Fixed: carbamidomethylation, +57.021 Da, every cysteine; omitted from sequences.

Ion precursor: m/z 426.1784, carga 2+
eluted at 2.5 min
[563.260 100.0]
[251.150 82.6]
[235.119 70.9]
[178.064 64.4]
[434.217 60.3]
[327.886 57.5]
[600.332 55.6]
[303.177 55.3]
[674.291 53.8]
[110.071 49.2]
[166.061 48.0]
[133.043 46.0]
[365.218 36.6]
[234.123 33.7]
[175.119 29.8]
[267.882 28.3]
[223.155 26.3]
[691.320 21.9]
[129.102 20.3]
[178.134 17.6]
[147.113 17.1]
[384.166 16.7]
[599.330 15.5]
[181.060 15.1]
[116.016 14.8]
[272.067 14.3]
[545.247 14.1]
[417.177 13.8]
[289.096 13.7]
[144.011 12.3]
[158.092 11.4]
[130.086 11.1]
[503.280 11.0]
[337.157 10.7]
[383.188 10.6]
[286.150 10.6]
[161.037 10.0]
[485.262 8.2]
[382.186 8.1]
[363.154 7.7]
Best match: CQEMGAR [99%]
PTMs: only the fixed ones; Calculated mass: 850.3426 Da; Error: -0.4 ppm; Neutral mass: 850.342 Da; Stretches of unproven order: G5-A6
Explained peaks:
y1+ +R: 175.119
y3+ +GA: 303.177
y4+ +M: 434.217
y5+ +E: 563.260
y6+ +Q: 691.320
b2+ +CQ: 289.096
y1-NH3+: 158.092
y3-NH3+: 286.150
y5-H2O+: 545.247
y6-NH3+: 674.291
y6-H2O++: 337.157
b2-NH3+: 272.067
a1+: 133.043
precursor-H2O++: 417.177

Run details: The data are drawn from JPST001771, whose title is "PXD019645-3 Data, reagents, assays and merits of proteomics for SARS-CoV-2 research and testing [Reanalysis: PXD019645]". Recorded for this sample: material: cells. The protein sample was treated with trypsin for digestion. What were the spectra measured on? Orbitrap Fusion Lumos.